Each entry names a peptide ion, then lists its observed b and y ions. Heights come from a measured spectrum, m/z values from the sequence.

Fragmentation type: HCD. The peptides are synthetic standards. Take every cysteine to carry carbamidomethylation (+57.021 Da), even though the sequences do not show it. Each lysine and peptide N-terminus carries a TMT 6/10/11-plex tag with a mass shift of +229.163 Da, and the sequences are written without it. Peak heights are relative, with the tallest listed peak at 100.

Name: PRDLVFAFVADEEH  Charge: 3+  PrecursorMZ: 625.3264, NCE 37
156.077 100 y1
285.119 9 y2
299.679 21 b3++
356.221 6 b4++
405.755 11 b5++
414.162 5 y3
479.290 20 b6++
514.808 43 b7++
529.189 5 y4
588.342 39 b8++
598.351 5 b3
600.226 11 y5
637.877 16 b9++
673.395 10 b10++
699.294 5 y6
711.435 3 b4
730.909 25 b11++
795.430 6 b12++
810.503 6 b5
859.951 2 b13++
917.400 1 y8
957.572 4 b6
1028.609 9 b7
1175.677 6 b8
1274.746 1 b9

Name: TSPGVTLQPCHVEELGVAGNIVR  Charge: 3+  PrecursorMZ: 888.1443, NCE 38
175.119 53 y1
274.187 9 y2
331.218 36 b1
387.271 4 y3
418.250 69 b2
501.314 5 y4
515.303 1 b3
558.336 19 y5
572.324 52 b4
629.373 31 y6
671.393 79 b5
696.883 12 y13++
704.366 16 b11++
728.441 27 y7
753.900 7 b12++
772.440 100 b6
785.463 65 y8
818.422 9 b13++
825.425 7 y15++
885.524 55 b7
898.547 40 y9
967.996 4 b16++
1013.583 83 b8
1027.589 31 y10
1156.632 68 y11
1255.700 39 y12
1270.666 8 b10
1392.759 13 y13
1552.790 5 y14
1649.843 16 y15

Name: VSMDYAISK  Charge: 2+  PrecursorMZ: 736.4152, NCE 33
329.239 100 b1
376.276 58 y1
416.271 20 b2
463.308 54 y2
547.311 14 b3
576.392 22 y3
647.429 24 y4
662.338 88 b4
810.492 61 y5
825.401 24 b5
896.439 35 b6
925.519 14 y6
1009.523 28 b7
1056.560 8 y7
1096.555 10 b8
1143.592 45 y8

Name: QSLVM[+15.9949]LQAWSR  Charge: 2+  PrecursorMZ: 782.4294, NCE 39
175.119 67 y1
262.151 18 y2
358.229 100 b1
445.261 72 b2
448.230 15 y3
519.267 17 y4
558.345 73 b3
647.326 12 y5
657.413 75 b4
760.410 21 y6
804.449 17 b5
907.445 2 y7
917.533 5 b6
1045.591 3 b7
1116.628 3 b8
1206.630 1 y10

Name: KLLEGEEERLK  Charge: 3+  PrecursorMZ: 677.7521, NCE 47
294.218 29 b1++
323.234 22 y3++
350.760 21 b2++
376.276 100 y1
387.755 37 y4++
407.302 12 b3++
452.277 13 y5++
471.823 27 b4++
489.360 62 y2
500.334 12 b5++
545.309 17 y7++
564.855 24 b6++
587.428 70 b1
629.376 12 b7++
645.461 15 y3
666.372 7 y9++
693.898 11 b8++
700.512 24 b2
774.503 24 y4
813.596 11 b3
903.546 9 y5
942.639 12 b4
999.660 5 b5
1089.610 22 y7
1128.703 9 b6
1218.653 7 y8
1331.737 9 y9
1444.821 13 y10

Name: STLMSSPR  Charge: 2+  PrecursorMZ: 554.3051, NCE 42
175.119 100 y1
272.172 54 y2
317.202 25 b1
359.204 16 y3
418.250 42 b2
446.236 18 y4
531.334 97 b3
577.276 15 y5
662.374 66 b4
690.360 19 y6
749.406 40 b5
791.408 27 y7
836.439 18 b6

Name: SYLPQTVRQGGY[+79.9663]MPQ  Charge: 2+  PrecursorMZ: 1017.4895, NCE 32
147.076 5 y1
244.129 56 y2
317.202 20 b1
375.170 10 y3
480.266 60 b2
587.843 8 b8++
593.350 100 b3
651.872 9 b9++
680.383 5 b10++
818.461 8 b5
830.408 32 b12++
895.929 50 b13++
919.509 10 b6
944.455 9 b14++
1016.402 10 y8
1216.518 6 y10
1441.629 25 y12

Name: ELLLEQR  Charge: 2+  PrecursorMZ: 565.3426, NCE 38
175.119 48 y1
303.178 100 y2
359.213 36 b1
432.220 4 y3
472.297 41 b2
545.304 7 y4
585.381 77 b3
658.388 9 y5
698.465 42 b4
771.472 18 y6
827.508 39 b5
955.566 7 b6